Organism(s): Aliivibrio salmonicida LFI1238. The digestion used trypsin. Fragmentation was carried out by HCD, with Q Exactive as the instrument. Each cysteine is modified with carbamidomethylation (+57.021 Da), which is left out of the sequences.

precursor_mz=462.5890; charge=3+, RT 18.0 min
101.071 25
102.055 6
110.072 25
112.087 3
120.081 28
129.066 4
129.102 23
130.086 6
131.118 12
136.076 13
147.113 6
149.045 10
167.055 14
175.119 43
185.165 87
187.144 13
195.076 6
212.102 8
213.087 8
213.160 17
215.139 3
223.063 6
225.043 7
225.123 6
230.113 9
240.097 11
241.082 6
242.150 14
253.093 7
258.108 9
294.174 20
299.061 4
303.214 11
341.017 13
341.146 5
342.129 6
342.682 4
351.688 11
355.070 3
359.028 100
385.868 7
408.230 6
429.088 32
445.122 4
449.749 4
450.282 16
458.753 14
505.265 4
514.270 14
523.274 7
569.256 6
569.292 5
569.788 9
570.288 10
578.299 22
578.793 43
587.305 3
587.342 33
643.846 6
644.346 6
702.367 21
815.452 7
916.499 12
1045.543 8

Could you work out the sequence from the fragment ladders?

The precursor sits at m/z 462.5890 with charge 3+, so the neutral mass is 1384.745 Da.

y ions, from the C-terminus, starting at water plus a proton (19.018):
y1 175.119: +156.101 = R
y2 303.214: +128.095 = K
y3 450.282: +147.068 = F
y4 587.342: +137.060 = H
y5 702.367: +115.025 = D
y6 815.452: +113.085 = L/I
y7 916.499: +101.047 = T
y8 1045.543: +129.044 = E
MH+ exceeds the last y ion by 340.21, corresponding to an unread stretch

That gives {340.21}ETLDHFKR; these steps do not settle the rest. Each L may be isoleucine.

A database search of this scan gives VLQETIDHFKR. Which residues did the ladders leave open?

VLQ weighs 340.211, for the gap of 340.21.
Calculated mass 1384.746 Da; observed 1384.745 Da.

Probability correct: 0.99
Fragment assignments: 101.071 [imm(Q)] | 102.055 [imm(E)] | 110.072 [imm(H)] | 112.087 [imm(R-NH3)] | 120.081 [imm(F)] | 175.119 [y1] | 185.165 [a2] | 187.144 [int TI-CO] | 213.160 [b2] | 215.139 [int TI] | 230.113 [int QE-CO] | 240.097 [int QE-H2O] | 242.150 [int LQ] | 253.093 [int DH] | 258.108 [int QE] | 294.174 [y4 2+] | 303.214 [y2] | 342.682 [y5-H2O 2+] | 351.688 [y5 2+] | 408.230 [y6 2+] | 449.749 [y7-H2O 2+] | 450.282 [y3] | 458.753 [y7 2+] | 514.270 [y8-H2O 2+] | 523.274 [y8 2+] | 578.299 [y9-H2O 2+] | 578.793 [y9-NH3 2+] | 587.305 [y9 2+] | 587.342 [y4] | 643.846 [y10 2+] | 644.346 [y10 2+ M+1] | 702.367 [y5] | 815.452 [y6] | 916.499 [y7] | 1045.543 [y8]